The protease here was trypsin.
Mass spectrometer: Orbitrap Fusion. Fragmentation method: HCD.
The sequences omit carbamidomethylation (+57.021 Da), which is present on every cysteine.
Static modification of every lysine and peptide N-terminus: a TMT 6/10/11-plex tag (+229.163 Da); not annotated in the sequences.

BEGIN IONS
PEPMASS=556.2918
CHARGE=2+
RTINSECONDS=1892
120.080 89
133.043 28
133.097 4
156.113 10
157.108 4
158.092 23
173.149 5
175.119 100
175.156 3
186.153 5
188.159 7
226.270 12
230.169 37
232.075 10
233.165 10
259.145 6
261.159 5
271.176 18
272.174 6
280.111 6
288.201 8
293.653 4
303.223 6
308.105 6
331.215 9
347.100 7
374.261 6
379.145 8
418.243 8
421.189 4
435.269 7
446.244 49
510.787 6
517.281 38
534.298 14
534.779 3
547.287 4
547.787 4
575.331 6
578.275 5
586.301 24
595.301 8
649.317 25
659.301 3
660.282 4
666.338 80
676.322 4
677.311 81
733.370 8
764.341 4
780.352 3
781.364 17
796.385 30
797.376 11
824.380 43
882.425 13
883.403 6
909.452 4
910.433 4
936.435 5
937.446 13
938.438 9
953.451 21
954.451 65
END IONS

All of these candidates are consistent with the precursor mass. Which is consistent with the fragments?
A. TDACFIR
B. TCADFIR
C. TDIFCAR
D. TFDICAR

The peptide is TDACFIR (A). How many b and y ions match? 11 for A, 7 for B, 5 for C and 3 for D.

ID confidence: secure
Ions assigned:
y1	175.119
imm(F)	120.080
b4	677.311
y5	666.338
b2	446.244
b5	824.380
b3	517.281
whole tag	230.169
a5	796.385
imm(C(cam))	133.043
y5-NH3	649.317
y1-NH3	158.092
y2-NH3	271.176
y6	781.364
int. AC	232.075
int. FI-CO	233.165
b1	331.215
y2	288.201
int. ACF	379.145
y4	595.301
y3	435.269
int. DAC	347.100
a1	303.223
int. CF	308.105
int. CF-CO	280.111
y4-NH3	578.275
int. FI	261.159
prec-H2O++ M+1	547.787
y1-H2O	157.108
prec-H2O++	547.287
y6-NH3	764.341
int. CFI	421.189
b4-H2O	659.301